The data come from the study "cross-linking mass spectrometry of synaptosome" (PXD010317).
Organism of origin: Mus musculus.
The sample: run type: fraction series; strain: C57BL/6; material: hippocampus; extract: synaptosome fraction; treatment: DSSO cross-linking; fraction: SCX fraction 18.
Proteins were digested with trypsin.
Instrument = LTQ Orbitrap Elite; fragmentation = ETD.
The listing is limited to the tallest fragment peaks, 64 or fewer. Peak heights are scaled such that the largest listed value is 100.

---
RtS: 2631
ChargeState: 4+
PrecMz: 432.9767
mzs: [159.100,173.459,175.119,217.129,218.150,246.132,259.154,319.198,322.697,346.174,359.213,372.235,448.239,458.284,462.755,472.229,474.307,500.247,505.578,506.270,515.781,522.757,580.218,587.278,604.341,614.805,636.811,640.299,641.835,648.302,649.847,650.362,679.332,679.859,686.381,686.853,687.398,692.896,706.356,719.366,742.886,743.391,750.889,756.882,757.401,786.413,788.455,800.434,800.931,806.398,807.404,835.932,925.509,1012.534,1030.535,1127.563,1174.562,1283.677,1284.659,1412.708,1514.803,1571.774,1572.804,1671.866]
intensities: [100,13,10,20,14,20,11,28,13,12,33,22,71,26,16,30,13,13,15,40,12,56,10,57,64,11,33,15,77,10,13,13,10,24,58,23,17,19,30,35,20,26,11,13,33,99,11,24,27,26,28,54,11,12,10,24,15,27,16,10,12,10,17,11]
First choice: VTTERDSHTEVVISR
Probability correct: 99%
Competing matches: none in contention
Modifications: none
Formula: C71H121N23O27
Theoretical neutral mass: 1727.8802 Da
Precursor error: -1.5 ppm
Intensity explained: 56%
Cleavages seen: 14 of 14
Taxon: Mus musculus
Stretches of unproven order: none
Identified fragments: 159.10 z1 | 641.84 z11^2 | 448.24 c4 | 604.34 c5 | 587.28 c10^2 | 522.76 c9^2 | 506.27 z9^2 | 719.37 c6 | 636.81 c11^2 | 359.21 z3 | 706.36 z12^2 | 472.23 c8^2 | 319.20 c3 | 807.40 z14^2 | 458.28 z4 | 806.40 c7 | 743.39 c13^2 M+1 | 1127.56 z10+H | 742.89 c13^2 | 246.13 z2 | 687.40 z6+H | 462.76 z8^2 | 218.15 c2 | 756.88 z13^2 | 788.46 z7+H | 925.51 z8+H | 1412.71 z12+H | 175.12 y1